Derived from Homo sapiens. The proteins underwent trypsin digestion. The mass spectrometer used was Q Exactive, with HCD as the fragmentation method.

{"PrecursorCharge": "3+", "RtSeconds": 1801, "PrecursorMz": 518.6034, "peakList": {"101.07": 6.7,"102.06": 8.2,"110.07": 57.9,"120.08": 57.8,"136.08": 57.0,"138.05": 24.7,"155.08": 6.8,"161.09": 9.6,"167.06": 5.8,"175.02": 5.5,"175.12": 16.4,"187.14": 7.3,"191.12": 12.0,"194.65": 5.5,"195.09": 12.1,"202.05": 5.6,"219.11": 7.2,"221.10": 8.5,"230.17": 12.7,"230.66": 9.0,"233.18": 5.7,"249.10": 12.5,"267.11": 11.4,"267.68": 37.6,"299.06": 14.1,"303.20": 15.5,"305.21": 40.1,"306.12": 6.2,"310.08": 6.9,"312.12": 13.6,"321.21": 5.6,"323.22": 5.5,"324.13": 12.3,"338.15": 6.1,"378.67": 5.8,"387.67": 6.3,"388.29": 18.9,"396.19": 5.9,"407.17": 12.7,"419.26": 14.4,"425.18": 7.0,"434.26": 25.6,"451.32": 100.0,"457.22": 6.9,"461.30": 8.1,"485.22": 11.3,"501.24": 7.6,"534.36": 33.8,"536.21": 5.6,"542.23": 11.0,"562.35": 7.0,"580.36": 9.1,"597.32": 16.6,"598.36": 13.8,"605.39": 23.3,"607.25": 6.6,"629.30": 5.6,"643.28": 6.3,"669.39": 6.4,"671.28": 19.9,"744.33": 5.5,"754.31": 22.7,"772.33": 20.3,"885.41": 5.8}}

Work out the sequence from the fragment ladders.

Precursor at m/z 518.6034 and 3+, hence neutral mass 1552.788 Da.

Reading from the C-terminal end, the y series starts at water plus a proton (19.018):
y1 451.32: +432.30 = K(+304.21)
y2 598.36: +147.04 = M(+15.99)
y3 669.39: +71.03 = A
From the final y ion to the whole peptide (MH+): 884.41 = an unresolved gap

Start at 1.007 (a proton) and follow the b series from the N-terminus:
b2 219.11: +218.10 = possibly A + F (order not shown)
b4 485.22: +266.11 = possibly E + H (order not shown)
b5 542.23: +57.01 = G
b6 671.28: +129.05 = E
b7 772.33: +101.05 = T
b8 885.41: +113.08 = L/I
The last b ion falls 650.38 short of MH+ minus water, which corresponds to an unresolved gap

Reading, N- to C-terminus: <218.10><266.11>GETLAM(+15.99)K(+304.21) (unresolved stretches are given as masses). L stands for leucine or isoleucine, which have the same mass.

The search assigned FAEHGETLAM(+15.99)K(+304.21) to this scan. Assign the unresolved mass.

Gap 218.10 -> FA (218.106)
Gap 266.11 -> EH (266.102)
The whole peptide comes to 1552.788 Da, against 1552.788 measured.

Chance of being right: 99%
Fragment annotation: 102.06 [immonium E], 110.07 [immonium H], 120.08 [immonium F], 191.12 [a2+], 219.11 [b2+], 305.21 [tag ion], 306.12 [EHG-H2O internal], 324.13 [EHG internal], 338.15 [AEH internal], 425.18 [HGET internal], 451.32 [y1+], 457.22 [a4+], 485.22 [b4+], 534.36 [y2-CH4SO+], 542.23 [b5+], 598.36 [y2+], 605.39 [y3-CH4SO+], 643.28 [a6+], 669.39 [y3+], 671.28 [b6+], 744.33 [a7+], 754.31 [b7-H2O+], 772.33 [b7+], 885.41 [b8+]